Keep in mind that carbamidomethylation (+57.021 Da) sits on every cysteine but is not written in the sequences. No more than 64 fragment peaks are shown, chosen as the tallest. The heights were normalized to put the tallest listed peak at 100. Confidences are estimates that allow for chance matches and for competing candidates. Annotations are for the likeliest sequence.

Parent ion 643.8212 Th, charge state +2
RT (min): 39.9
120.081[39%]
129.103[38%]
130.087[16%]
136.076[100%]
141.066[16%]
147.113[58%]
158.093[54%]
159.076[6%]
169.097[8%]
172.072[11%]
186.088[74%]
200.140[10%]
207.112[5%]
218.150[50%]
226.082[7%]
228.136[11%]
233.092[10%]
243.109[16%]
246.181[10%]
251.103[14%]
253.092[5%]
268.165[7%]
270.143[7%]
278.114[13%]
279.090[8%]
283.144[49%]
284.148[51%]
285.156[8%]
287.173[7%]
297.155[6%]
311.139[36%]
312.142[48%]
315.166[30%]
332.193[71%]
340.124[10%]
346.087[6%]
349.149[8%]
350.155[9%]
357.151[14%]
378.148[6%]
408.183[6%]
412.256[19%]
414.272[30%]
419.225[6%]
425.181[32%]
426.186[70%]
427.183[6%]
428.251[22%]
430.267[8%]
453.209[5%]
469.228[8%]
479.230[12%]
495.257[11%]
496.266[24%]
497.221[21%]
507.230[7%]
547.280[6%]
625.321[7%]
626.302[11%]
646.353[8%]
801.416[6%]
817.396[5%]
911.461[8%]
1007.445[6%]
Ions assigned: 186.088: b2; 147.113: y1; 158.093: a2; 129.103: y1-H2O; 412.256: y4-H2O; 130.087: y1-NH3; 243.109: b3; 357.151: b4; 340.124: b4-NH3; 246.181: y2; 430.267: y4; 285.156: int(GNL); 226.082: b3-NH3; 453.209: b5-NH3
Rank 1: NAGNLANSDP[Oxidation]AVK
Confidence: moderate, 65%
Other possibilities: none found
Neutral mass: 1285.628 Da

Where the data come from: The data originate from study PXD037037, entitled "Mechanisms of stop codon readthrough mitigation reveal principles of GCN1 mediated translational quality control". Species in the dataset: Caenorhabditis elegans and Homo sapiens. Digestion was done with trypsin. Fragmentation was carried out by HCD, with Q Exactive HF as the instrument.